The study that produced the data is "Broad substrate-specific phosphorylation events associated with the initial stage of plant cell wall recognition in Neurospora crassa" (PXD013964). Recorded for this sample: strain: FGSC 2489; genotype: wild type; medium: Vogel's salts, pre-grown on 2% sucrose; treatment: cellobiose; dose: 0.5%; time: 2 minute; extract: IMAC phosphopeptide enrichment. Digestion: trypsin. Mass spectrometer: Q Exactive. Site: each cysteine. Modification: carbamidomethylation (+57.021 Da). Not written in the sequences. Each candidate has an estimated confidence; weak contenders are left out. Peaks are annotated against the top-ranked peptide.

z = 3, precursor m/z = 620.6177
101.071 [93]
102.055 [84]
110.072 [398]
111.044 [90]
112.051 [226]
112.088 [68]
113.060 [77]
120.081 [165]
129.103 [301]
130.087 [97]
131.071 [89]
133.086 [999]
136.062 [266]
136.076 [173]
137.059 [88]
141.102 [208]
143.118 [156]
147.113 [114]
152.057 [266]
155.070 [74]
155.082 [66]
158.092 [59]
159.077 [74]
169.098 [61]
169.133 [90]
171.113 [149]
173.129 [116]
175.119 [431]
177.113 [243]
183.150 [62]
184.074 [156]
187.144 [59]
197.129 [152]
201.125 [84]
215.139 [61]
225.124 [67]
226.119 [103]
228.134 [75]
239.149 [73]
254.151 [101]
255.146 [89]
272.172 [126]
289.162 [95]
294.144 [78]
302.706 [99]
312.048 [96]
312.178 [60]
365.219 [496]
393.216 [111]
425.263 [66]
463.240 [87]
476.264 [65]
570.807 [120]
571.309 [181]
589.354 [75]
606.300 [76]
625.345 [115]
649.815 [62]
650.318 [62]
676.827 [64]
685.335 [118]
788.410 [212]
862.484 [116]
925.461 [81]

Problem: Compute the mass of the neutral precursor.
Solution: The neutral mass is 1858.831 Da, from (m/z − 1.00728) × 3.

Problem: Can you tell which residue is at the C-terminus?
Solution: R (arginine).

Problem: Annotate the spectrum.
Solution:
- 175.119: y1
- 110.072: Imm-H
- 788.410: y6
- 136.076: Imm-Y
- 197.129: a2
- 685.335: y12++
- 625.345: y5
- 393.216: b4-H3PO4
- 101.071: Imm-Q
- 463.240: y7++
- 102.055: Imm-E
- 925.461: y7
- 294.144: b3-H3PO4
- 606.300: y10++
- 112.088: Imm-R-NH3
- 225.124: b2
- 425.263: y3
- 676.827: y12-NH3++
- 650.318: y11++ isotope
- 649.815: y11++
- 312.178: y2
- 158.092: y1-NH3

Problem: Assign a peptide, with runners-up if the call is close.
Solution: [Gln->pyro-Glu]-QLS[Phospho]VASATNHYAEIHR (very strong)

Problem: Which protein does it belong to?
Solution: Serine/threonine-protein kinase MAK (prk-8, Q1K5L2), residues 515 to 530.

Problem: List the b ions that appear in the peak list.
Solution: b2.